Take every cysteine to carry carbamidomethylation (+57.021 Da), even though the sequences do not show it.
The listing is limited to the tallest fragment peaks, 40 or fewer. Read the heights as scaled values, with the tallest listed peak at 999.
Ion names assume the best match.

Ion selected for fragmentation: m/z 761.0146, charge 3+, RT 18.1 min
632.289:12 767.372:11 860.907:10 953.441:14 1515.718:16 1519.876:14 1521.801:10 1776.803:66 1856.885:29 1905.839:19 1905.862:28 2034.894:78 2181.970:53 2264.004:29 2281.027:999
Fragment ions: none made
Shortlist: unassigned
Neutral mass: 2280.022 Da

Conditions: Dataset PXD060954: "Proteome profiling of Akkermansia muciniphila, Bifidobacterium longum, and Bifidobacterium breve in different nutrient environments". The biological material was derived from Akkermansia muciniphila ATCC BAA-835. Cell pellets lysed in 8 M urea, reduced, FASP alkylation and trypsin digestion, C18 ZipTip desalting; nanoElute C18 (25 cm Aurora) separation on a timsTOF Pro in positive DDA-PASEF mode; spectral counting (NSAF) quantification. Sample details: strain: ATCC BAA-835; treatment: monoculture; medium: BHI base medium; material: cell pellet; time: 24 h. Protease used: trypsin. Data acquired on timsTOF Pro.